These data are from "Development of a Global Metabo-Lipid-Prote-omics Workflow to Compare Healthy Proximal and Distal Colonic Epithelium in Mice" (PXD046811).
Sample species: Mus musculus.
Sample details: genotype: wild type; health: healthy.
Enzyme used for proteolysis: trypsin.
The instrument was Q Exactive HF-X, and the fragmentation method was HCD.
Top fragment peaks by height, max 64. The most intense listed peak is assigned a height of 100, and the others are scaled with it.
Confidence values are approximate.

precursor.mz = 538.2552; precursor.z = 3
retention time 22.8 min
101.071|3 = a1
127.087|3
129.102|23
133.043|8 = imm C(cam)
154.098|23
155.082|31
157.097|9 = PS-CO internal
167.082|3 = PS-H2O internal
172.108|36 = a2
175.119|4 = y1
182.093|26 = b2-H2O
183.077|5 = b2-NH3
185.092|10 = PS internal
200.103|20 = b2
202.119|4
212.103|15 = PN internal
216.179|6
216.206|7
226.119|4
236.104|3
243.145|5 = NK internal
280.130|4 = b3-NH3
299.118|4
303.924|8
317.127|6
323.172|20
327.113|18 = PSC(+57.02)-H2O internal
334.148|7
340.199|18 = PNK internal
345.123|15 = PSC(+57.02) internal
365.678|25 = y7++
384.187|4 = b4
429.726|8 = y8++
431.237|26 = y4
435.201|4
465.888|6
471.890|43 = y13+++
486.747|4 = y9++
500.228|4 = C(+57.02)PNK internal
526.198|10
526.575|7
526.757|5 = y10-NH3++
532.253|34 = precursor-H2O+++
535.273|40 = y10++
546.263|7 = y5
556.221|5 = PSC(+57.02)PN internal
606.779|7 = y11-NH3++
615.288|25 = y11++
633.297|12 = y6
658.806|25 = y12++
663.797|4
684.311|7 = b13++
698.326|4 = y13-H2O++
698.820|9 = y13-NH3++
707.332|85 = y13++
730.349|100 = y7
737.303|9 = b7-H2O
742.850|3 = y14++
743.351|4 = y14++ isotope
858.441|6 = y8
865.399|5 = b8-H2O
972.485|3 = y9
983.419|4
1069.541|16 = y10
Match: QAPSC(+57.02)PNKPSDGQAR (prob. 99%)
Modified residues: carbamidomethylation on C5 | Elemental formula: C64H105N23O24S | Theoretical neutral mass: 1611.7424 Da | Precursor error: +0.9 ppm | Explained intensity: 80% | Bond coverage: 13 of 14 | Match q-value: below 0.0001 | From protein: Leiomodin-1 (Lmod1, Q8BVA4) | Protein positions: 289-303 | Residues whose order the peaks leave open: G12-Q13